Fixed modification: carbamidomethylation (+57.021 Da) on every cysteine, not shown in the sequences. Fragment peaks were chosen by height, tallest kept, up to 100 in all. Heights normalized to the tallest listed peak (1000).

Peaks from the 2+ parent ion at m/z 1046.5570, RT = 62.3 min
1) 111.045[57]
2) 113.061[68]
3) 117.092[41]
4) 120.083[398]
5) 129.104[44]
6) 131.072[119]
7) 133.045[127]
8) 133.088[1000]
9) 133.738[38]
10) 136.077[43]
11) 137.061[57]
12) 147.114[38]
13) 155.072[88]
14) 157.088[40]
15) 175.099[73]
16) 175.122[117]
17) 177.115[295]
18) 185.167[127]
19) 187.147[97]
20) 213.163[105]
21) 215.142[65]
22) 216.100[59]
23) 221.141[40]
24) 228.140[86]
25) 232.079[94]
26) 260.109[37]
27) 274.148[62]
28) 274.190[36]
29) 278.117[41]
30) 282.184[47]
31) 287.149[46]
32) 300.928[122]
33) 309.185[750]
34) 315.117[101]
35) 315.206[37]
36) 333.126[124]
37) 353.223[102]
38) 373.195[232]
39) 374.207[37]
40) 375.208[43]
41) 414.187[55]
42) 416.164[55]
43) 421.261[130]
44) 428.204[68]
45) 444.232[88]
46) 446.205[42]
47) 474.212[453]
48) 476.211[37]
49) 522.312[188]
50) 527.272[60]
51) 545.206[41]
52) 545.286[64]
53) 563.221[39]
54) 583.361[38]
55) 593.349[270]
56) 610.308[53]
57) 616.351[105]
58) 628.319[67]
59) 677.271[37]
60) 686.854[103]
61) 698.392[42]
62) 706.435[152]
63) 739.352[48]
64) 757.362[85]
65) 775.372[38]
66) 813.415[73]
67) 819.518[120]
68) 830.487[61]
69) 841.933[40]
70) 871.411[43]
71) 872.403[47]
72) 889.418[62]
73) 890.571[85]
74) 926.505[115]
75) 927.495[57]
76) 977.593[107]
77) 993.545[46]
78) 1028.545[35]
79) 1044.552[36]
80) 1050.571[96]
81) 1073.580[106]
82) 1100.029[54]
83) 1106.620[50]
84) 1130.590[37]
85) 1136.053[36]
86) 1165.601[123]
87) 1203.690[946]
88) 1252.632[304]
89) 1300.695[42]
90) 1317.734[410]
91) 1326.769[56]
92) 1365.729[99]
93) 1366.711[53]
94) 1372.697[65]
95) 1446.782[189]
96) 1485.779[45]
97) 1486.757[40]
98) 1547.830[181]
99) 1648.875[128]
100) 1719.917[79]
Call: IVCATTENPESALLATFVR (0.99)
Elemental formula: C91H150N24O30S; Precursor mass error: +15.5 ppm; Protein match: Transcription antiterminator BglG (CKN69_00585, A0A7Z8G743); Location: 262-280; Organism: Carnobacterium divergens; Neutral mass: 2091.099 Da
Explained peaks: 1203.690 -> y11+ | 1317.734 -> y12+ | 120.083 -> F immonium | 593.349 -> y5+ | 373.195 -> b3+ | 1446.782 -> y13+ | 522.312 -> y4+ | 1547.830 -> y14+ | 706.435 -> y6+ | 421.261 -> y3+ | 1648.875 -> y15+ | 133.045 -> C(cam) immonium | 185.167 -> a2+ | 333.126 -> CAT internal | 819.518 -> y7+ | 175.122 -> y1+ | 977.593 -> y9+ | 213.163 -> b2+ | 315.117 -> CAT-H2O internal | 444.232 -> b4+ | 757.362 -> b7-H2O+ | 1719.917 -> y16+ | 628.319 -> b6-H2O+ | 545.286 -> b5+ | 889.418 -> b8+ | 527.272 -> b5-H2O+ | 872.403 -> b8-NH3+ | 871.411 -> b8-H2O+ | 1300.695 -> y12-NH3+ | 775.372 -> b7+ | 274.190 -> y2+

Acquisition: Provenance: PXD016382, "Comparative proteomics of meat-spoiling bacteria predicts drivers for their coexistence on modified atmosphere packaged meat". The sample: material: bacterial cells; medium: meat simulation medium; time: exponential growth phase. Proteolysis was carried out with trypsin. Recorded with HCD fragmentation (instrument: Q Exactive HF-X).